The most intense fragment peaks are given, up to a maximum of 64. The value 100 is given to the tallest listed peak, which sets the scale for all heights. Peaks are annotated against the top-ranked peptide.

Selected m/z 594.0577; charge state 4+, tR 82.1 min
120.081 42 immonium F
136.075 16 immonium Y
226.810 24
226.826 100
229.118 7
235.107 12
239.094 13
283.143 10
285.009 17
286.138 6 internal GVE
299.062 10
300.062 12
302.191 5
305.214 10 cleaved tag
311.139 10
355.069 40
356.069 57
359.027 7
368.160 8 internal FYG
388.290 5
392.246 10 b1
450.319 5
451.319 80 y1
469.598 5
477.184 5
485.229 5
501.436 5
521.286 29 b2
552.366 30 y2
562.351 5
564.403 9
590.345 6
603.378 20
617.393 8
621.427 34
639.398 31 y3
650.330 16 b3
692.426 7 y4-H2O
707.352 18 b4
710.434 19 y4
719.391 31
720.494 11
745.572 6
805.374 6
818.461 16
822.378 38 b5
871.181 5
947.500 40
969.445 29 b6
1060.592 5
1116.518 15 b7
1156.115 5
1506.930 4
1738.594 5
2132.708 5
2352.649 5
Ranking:
1. [+304.2071]-SEEGN[+0.9840]FFYGVEVASTK[+304.2071] (almost certain)
Modified residues: a TMTpro tag on the N-terminus, deamidation on N5 and a TMTpro tag on K16 | Chemical formula: C95[13C]14H163N19[15N]4O35 | Precursor error: -0.7 ppm | Matched intensity: 41% | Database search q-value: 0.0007 | Source protein: Major outer membrane protein (Bd0427, Q6MQN4) | Position in protein: 243-258 | Taxon: Bdellovibrio bacteriovorus | Measured neutral mass: 2372.202 Da | Stretches of unproven order: Y8-V12

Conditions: Peptides were generated by digestion with trypsin. Recorded on Orbitrap Fusion Lumos.